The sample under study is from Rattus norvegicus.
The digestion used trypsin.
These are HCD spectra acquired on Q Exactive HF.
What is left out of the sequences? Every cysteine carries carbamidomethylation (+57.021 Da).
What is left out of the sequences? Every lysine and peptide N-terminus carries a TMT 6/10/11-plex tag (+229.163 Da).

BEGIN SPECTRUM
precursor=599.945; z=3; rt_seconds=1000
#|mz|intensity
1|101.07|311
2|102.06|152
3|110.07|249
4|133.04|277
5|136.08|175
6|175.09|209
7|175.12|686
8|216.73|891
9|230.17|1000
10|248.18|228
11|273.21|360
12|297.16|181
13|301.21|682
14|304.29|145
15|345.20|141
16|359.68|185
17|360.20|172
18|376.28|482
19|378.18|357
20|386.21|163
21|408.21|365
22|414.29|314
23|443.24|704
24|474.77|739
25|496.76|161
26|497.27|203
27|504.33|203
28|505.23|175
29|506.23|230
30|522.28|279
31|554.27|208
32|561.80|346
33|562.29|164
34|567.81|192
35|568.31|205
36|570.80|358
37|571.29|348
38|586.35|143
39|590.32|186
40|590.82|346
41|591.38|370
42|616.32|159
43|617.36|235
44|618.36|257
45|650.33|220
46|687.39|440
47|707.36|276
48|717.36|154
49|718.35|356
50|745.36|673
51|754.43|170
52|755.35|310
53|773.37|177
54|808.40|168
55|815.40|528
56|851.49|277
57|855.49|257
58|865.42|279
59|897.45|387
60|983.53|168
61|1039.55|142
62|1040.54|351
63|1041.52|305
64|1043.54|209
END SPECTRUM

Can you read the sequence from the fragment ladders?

In neutral form, the 3+ precursor at m/z 599.945 has a mass of 1796.813 Da.

The y ladder begins at 19.018 (water plus a proton) and is read from the C-terminus:
y1 175.12: +156.10 = R
y3 386.21: +211.09 = a gap (could be N + P, in either order)
y4 443.24: +57.03 = G
y5 571.29: +128.05 = Q
y? 773.37: +202.08 = a gap (could be A + M, or T + T, in either order)
The last y ion falls 1024.45 short of MH+, which corresponds to an unassigned stretch

b ladder as read from the N-terminus, with a proton (1.007) as the base:
b2 522.28: +521.27 = a gap (could be E + Y, after taking off the terminal +229.16, in either order)
b3 650.33: +128.05 = Q
b4 707.36: +57.03 = G
b5 808.40: +101.04 = T
b6 865.42: +57.02 = G

Given the precursor mass, the b ion at 865.42 and the y ion at 773.37 break bonds that are 160.04 apart: C(+57.02)

Result: [gap 521.27]QGTGC[gap 202.08]QG[gap 211.09]R, incomplete where a mass is shown.

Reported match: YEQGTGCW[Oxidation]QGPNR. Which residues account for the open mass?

521.27: [TMT6plex]-YE, 521.269 by calculation
202.08: W[Oxidation], 202.074 by calculation
211.09: PN, 211.096 by calculation
Calculated mass 1796.810 Da; observed 1796.813 Da.

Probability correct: 0.90
What each peak is: 230.17: whole tag, 443.24: y4, 175.12: y1, 571.29: y5, 101.07: immonium Q, 865.42: b6, 522.28: b2, 133.04: immonium C(cam), 707.36: b4, 650.33: b3, 554.27: y5-NH3, 773.37: y6, 136.08: immonium Y, 808.40: b5, 386.21: y3, 102.06: immonium E